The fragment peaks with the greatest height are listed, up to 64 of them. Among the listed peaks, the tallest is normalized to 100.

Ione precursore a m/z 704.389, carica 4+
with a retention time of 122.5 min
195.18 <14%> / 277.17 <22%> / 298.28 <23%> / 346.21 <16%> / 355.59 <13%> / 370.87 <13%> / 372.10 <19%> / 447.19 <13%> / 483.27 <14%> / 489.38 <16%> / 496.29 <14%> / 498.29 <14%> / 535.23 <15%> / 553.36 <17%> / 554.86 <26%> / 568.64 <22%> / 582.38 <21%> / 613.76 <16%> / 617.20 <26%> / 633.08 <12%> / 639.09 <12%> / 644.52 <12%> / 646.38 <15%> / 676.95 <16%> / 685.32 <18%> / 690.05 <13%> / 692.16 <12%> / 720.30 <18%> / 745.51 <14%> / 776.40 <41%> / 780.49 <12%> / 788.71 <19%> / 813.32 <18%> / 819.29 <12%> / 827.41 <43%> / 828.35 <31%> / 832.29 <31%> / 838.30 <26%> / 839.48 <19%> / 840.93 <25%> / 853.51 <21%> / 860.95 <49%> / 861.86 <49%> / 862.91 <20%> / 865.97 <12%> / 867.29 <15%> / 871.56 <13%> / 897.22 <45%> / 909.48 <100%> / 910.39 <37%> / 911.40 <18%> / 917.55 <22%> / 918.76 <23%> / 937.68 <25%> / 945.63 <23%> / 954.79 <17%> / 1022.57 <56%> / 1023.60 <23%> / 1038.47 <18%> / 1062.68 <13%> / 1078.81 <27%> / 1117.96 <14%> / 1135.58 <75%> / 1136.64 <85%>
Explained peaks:
* 298.28 = b4 2+
* 346.21 = y3
* 447.19 = y4
* 498.29 = b3
* 646.38 = y12 2+
* 776.40 = y14 2+
* 813.32 = b14 2+
* 827.41 = y8
* 838.30 = b7
* 840.93 = y15 2+
* 897.22 = y16 2+
* 909.48 = b8
* 910.39 = b8 iso1
* 1022.57 = b9
* 1023.60 = b9 iso1
* 1135.58 = b10
Proposed sequence: [Acetyl]-RWLPAGDALLQM[Oxidation]ITIHLPSPVTAQK
Estimated confidence: 70%
Close rivals: something else, 30%

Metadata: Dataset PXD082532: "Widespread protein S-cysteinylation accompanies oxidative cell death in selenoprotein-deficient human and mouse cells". Organisms in this study: Homo sapiens and Mus musculus. In situ TCA precipitation, lysis with NEM thiol blocking, acetone re-precipitation, in-gel trypsin digestion; C18 nanoLC 130-min gradient, Orbitrap Fusion Lumos with FAIMS (-40/-55/-70 V), DDA with HCD and ion-trap MS2. Experimental condition: extract: in-gel tryptic digest. The digestion used trypsin. Setup: Orbitrap Fusion Lumos, HCD. Fragment masses are of low resolution, good to about 0.5 m/z.